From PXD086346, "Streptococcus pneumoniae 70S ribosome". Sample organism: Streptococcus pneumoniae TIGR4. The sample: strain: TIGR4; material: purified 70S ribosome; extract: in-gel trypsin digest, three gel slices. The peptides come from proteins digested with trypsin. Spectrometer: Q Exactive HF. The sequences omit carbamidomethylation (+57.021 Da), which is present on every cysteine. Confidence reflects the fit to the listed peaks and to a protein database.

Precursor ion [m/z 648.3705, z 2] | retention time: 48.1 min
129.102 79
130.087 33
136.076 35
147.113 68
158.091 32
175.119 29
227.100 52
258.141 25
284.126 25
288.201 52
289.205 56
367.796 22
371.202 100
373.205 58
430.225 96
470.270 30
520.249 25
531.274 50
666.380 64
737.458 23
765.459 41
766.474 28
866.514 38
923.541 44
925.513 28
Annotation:
147.11 y1 +K
373.21 y3 +PE
430.23 y4 +G
531.27 y5 +T
371.20 b3 +RVD
470.27 b4 +V
765.46 b7 +PVV
866.51 b8 +T
923.54 b9 +G
129.10 y1-H2O
130.09 y1-NH3
258.14 y2-H2O
227.10 int. PE
Leading candidate: RVDVPVVTGPEK [high, 99%]
PTMs: none
Chemical formula: C57H98N16O18
Share of listed intensity explained: 63%
Observed mass: 1294.726 Da